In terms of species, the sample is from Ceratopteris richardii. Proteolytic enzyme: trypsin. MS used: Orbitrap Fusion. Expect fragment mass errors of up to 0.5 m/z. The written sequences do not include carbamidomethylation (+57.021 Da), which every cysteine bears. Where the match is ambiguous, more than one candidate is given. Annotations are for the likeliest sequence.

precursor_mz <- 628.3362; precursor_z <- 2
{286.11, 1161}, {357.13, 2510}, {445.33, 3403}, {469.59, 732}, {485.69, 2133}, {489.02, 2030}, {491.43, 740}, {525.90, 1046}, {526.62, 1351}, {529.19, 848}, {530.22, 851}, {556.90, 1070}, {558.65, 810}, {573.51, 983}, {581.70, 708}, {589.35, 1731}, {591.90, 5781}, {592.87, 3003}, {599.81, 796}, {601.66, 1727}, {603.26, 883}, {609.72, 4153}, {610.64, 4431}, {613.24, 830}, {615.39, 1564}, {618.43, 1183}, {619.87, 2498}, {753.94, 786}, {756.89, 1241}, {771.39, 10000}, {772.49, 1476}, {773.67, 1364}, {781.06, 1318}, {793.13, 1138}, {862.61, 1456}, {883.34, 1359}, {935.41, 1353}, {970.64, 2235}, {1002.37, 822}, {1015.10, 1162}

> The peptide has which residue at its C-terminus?
Lysine (K).

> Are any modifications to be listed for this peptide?
Yes, as follows: acetylation on the N-terminus.

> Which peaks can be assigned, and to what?
445.33: y5, 573.51: y6, 771.39: y8, 970.64: y10, 286.11: b3, 357.13: b4, 772.49: y8 iso1

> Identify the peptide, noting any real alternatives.
1. (+42.01)-GSVAQPTKPSGGK (confidence 0.99)